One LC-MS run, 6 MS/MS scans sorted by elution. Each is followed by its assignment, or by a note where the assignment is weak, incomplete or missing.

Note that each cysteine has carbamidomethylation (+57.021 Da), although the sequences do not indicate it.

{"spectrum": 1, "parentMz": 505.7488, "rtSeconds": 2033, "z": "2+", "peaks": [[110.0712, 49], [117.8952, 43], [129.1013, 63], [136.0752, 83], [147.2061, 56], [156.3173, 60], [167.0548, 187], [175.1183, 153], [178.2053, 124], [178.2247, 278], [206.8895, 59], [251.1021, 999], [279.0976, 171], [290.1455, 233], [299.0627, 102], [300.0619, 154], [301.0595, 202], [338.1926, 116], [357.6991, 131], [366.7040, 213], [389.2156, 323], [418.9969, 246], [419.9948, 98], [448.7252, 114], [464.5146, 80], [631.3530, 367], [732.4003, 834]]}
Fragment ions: 175.1183 [y1 +R]; 290.1455 [y2 +D]; 389.2156 [y3 +V]; 631.3530 [y4 +K[GG]]; 732.4003 [y5 +T]; 366.7040 [y5 2+]; 279.0976 [b2 +DY]; 357.6991 [y5-H2O 2+]; 251.1021 [a2]; 136.0752 [Imm-Y]
Interpretation: DYTK[GG]VDR [99%]
Modified residues: a diglycine remnant of ubiquitin on K4
Elemental formula: C42H67N13O16
Share of listed intensity explained: 63%

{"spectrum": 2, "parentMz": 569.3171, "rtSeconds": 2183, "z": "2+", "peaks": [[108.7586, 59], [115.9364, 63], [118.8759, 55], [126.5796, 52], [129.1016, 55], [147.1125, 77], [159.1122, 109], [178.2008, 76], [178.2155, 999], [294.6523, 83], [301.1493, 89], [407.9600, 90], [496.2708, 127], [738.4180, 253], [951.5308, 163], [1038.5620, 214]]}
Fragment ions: 147.1125 [y1 +K]; 496.2708 [y4 +SVY]; 738.4180 [y5 +K[GG]]; 951.5308 [y7 +NV]; 1038.5620 [y8 +S]; 301.1493 [b3 +VSN]; 129.1016 [y1-H2O]; 159.1122 [a2]
Interpretation: VSNVK[GG]SVYK [99%]
Modified residues: a diglycine remnant of ubiquitin on K5
Elemental formula: C50H84N14O16
Share of listed intensity explained: 42%

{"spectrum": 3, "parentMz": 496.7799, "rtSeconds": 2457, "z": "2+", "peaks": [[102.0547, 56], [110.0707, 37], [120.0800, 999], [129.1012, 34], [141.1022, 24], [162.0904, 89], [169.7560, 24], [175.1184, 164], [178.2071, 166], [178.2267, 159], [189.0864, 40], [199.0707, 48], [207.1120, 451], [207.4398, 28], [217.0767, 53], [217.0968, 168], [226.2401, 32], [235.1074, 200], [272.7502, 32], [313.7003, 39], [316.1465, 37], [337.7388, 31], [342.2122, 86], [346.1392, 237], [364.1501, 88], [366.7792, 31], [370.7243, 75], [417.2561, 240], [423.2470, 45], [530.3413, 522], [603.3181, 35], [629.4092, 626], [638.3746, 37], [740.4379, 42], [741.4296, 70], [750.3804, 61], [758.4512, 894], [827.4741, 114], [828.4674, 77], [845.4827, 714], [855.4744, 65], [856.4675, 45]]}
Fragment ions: 175.1184 [y1 +R]; 417.2561 [y2 +K[GG]]; 530.3413 [y3 +L]; 629.4092 [y4 +V]; 758.4512 [y5 +E]; 845.4827 [y6 +S]; 423.2470 [y6 2+]; 235.1074 [b2 +FS]; 364.1501 [b3 +E]; 740.4379 [y5-H2O]; 741.4296 [y5-NH3]; 370.7243 [y5-H2O 2+]; 827.4741 [y6-H2O]; 217.0968 [b2-H2O]; 346.1392 [b3-H2O]; 207.1120 [a2]; 102.0547 [Imm-E]; 120.0800 [Imm-F]
Interpretation: FSEVLK[GG]R [99%]
Modified residues: a diglycine remnant of ubiquitin on K6
Elemental formula: C44H73N13O13
Share of listed intensity explained: 81%

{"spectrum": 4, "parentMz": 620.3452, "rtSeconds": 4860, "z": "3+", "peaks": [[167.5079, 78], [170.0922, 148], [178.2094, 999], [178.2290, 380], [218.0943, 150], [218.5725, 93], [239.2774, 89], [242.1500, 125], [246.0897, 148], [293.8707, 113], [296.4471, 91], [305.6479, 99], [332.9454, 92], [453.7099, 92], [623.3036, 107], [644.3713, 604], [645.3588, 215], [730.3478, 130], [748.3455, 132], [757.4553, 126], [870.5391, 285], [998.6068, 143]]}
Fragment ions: 644.3713 [y5]; 757.4553 [y6 +L]; 870.5391 [y7 +I]; 998.6068 [y8 +Q]; 246.0897 [b2 +NM]; 748.3455 [b6]; 218.0943 [a2]
Interpretation: NMLQFNLQILPK[GG]SAK [80%]; alternatively NMLQFNLQILPKSAK[GG] [5%]
The doubt is over which residue is modified.

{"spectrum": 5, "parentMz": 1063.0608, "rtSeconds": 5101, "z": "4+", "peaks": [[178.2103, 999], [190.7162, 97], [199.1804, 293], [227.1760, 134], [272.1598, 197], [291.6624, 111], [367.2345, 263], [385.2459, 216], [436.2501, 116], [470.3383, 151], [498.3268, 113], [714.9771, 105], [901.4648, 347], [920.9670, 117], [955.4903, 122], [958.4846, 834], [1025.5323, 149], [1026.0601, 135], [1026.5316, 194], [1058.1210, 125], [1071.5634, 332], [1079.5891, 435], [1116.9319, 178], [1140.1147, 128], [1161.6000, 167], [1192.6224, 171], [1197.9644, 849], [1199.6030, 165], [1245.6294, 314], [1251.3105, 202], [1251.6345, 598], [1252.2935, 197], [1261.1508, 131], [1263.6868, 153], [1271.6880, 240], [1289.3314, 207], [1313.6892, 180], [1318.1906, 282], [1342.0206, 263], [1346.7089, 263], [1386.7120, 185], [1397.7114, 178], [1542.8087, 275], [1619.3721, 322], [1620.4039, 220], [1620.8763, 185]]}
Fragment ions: 901.4648 [y8]; 958.4846 [y9 +G]; 1071.5634 [y10 +I]; 1271.6880 [y12 +SL]; 1386.7120 [y13 +D]; 1542.8087 [y15 +GV]; 1079.5891 [y30 3+]; 1197.9644 [y33 3+ +PEE]; 1251.3105 [y34 3+ +C]; 227.1760 [b2 +LL]; 385.2459 [b4 +SA]; 498.3268 [b5 +L]; 1116.9319 [b31 3+]; 367.2345 [b4-H2O]; 199.1804 [a2]; 470.3383 [a5]; 272.1598 [int LSA]; 1251.6345 [y34 3+ isotope]
Interpretation: LLSALCPEEPPVHSSAQIVSK[GG]HLVGVDSLIGPETQIGEK [90%]
Modified residues: a diglycine remnant of ubiquitin on K21
Elemental formula: C186H306N50O61S
Share of listed intensity explained: 50%

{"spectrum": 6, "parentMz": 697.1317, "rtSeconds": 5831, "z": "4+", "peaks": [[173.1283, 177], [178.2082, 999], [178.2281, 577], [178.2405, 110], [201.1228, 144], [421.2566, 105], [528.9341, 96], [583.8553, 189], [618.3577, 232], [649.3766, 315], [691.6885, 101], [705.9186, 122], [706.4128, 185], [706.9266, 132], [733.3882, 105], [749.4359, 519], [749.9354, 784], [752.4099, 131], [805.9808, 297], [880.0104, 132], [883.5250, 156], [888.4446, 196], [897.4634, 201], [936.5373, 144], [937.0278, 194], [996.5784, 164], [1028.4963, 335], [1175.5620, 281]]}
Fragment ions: 618.3577 [y5]; 883.5250 [y7 +HK]; 583.8553 [y10 2+ +GLI]; 649.3766 [y11 2+ +M]; 705.9186 [y12 2+ +L]; 749.4359 [y13 2+ +S]; 805.9808 [y14 2+ +L]; 936.5373 [y17 2+ +GGF]; 421.2566 [b4]; 1028.4963 [b10]; 1175.5620 [b11 +F]; 733.3882 [b7-H2O]; 749.9354 [y13 2+ isotope]
Interpretation: VAIHGWSYGGFLSLMGLIHKPQVFK [90%]
Modified residues: none
Elemental formula: C134H201N33O30S
Share of listed intensity explained: 50%

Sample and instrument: Sample from Homo sapiens. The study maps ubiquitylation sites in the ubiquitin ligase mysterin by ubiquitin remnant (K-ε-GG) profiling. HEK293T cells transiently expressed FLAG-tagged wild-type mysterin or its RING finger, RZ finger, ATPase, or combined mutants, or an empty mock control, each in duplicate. Sample conditions: strain: HEK293T; material: cells; genotype: mysterin RING finger mutant (H4014N) overexpression; extract: K-ε-GG ubiquitin remnant peptide enrichment. Protein digestion was performed with trypsin. Mass spectrometer Orbitrap Fusion Lumos, fragmentation HCD.